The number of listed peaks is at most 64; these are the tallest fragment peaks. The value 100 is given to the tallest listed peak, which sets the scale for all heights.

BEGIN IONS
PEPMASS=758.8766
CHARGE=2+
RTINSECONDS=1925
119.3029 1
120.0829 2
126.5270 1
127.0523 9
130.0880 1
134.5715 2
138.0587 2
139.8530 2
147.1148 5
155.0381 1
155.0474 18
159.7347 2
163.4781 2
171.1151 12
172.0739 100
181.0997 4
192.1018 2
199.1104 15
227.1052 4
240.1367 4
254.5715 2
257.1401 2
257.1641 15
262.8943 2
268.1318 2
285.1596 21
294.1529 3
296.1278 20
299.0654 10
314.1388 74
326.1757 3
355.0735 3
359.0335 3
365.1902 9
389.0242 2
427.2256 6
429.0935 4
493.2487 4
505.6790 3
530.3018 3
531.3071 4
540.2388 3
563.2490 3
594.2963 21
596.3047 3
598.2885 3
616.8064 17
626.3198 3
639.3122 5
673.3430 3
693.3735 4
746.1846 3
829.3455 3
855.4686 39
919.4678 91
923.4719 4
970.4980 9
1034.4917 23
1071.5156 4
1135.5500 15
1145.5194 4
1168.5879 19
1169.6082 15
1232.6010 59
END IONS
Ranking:
#1 GNLPTDPEVTQAM[Oxidation]K (0.99)
Chemical formula: C63H105N17O24S | Precursor error: +9.7 ppm | Intensity explained: 83% | Backbone bonds with an ion: 11 of 13 | Order not shown by the fragments: G1-N2, P7-E8
What each peak is: y1-NH3 = 130.0880, y1 = 147.1148, b2-NH3 = 155.0474, int(PT-CO) = 171.1151, b2 = 172.0739, int(PT-H2O) = 181.0997, int(PT) = 199.1104, int(PE) = 227.1052, a3 = 257.1641, b3-NH3 = 268.1318, b3 = 285.1596, y2 = 294.1529, int(PTD-H2O) = 296.1278, int(PTD) = 314.1388, int(PEV) = 326.1757, y3 = 365.1902, int(LPTD) = 427.2256, y4 = 493.2487, y5-CH4SO = 530.3018, int(PTDPE) = 540.2388, y5 = 594.2963, b6 = 598.2885, y11²⁺ = 616.8064, int(PEVTQA) = 626.3198, y12²⁺ = 673.3430, y6 = 693.3735, y8-CH4SO = 855.4686, y8 = 919.4678, b9 = 923.4719, y9-CH4SO = 970.4980, y9 = 1034.4917, y10 = 1135.5500, y11 = 1232.6010

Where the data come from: Origin (species): Homo sapiens. Fragmentation technique: HCD.